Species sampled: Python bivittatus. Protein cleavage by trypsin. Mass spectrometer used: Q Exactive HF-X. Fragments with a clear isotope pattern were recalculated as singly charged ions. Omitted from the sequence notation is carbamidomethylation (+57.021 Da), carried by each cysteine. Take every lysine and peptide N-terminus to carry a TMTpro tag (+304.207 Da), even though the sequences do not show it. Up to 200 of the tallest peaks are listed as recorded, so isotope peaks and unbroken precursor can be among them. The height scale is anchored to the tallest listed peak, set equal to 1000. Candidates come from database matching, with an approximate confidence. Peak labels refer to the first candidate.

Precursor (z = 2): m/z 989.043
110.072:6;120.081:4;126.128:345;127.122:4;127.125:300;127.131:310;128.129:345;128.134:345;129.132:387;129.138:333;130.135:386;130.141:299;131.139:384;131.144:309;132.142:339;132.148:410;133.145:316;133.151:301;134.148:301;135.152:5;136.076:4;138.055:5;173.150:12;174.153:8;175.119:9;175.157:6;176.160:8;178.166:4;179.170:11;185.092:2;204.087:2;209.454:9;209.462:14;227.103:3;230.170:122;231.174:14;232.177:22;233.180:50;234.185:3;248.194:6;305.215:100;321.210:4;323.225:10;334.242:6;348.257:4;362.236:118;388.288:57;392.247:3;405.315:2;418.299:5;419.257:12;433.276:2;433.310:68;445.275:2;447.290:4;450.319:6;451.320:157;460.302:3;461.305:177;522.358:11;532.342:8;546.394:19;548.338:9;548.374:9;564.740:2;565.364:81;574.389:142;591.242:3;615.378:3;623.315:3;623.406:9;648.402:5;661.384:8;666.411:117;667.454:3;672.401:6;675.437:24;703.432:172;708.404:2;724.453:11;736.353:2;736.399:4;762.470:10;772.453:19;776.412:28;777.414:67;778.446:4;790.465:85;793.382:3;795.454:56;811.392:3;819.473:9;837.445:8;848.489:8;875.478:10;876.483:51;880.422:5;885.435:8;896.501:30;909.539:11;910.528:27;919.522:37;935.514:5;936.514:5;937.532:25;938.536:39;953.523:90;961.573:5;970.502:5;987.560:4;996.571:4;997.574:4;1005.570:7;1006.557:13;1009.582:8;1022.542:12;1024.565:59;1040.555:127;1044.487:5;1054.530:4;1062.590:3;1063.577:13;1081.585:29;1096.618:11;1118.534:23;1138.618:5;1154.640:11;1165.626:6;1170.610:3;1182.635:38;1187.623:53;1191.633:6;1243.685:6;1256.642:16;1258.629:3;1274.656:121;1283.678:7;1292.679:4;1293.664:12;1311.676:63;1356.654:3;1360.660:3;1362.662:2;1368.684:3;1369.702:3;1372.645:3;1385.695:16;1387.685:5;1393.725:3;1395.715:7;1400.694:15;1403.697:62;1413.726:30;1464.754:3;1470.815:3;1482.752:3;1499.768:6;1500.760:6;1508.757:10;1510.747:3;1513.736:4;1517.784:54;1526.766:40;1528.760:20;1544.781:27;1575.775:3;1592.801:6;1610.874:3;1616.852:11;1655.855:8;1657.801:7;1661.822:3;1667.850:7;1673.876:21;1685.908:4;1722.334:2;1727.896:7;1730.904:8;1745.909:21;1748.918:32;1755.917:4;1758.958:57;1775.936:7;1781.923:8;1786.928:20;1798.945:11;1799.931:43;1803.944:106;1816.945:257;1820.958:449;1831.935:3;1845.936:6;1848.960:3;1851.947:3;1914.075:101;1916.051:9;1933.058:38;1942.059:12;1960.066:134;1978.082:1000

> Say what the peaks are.
immonium F	120.081
reporter	126.128
reporter	127.122
reporter	127.125
reporter	127.131
reporter	128.129
reporter	128.134
reporter	129.132
reporter	129.138
reporter	130.135
reporter	130.141
reporter	131.139
reporter	131.144
reporter	132.142
reporter	132.148
reporter	133.145
reporter	133.151
reporter	134.148
reporter	135.152
whole tag	305.215
a_1	334.242
b_1	362.236
a_2	433.310
y_1	451.320
b_2	461.305
a_3	546.394
y_2-NH3	548.338
y_2	565.364
b_3	574.389
y_3-H2O	648.402
y_3	666.411
a_4	675.437
b_4	703.432
a_5	762.470
b_5-H2O	772.453
b_5	790.465
y_4	795.454
y_5	896.501
a_6	909.539
b_6-H2O	919.522
y_6-H2O	935.514
y_6-H2O M+1	936.514
b_6	937.532
y_6	953.523
a_7	996.571
a_7 M+1	997.574
b_7-H2O	1006.557
y_7-H2O	1022.542
b_7	1024.565
y_7	1040.555
b_8-H2O	1063.577
b_8	1081.585
a_9	1154.640
b_9	1182.635
y_8	1187.623
y_9-H2O	1256.642
y_9	1274.656
a_10	1283.678
b_10-H2O	1293.664
b_10	1311.676
y_10-H2O	1385.695
y_10	1403.697
y_11-NH3	1499.768
y_11-NH3 M+1	1500.760
b_12-H2O	1508.757
b_12	1526.766

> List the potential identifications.
1) GVLESFSGTETNK - 99%

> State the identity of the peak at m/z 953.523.
m/z 953.523 is identified as y_6, representing the last 6 residues (GTETNK), charge 1+.

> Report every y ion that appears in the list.
y1, y2, y3, y4, y5, y6, y7, y8, y9 and y10.

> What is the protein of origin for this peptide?
GTP:AMP phosphotransferase AK3, mitochondrial (AK3, A0A9F2R087), residues 191 to 203.

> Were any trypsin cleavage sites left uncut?
No site was missed.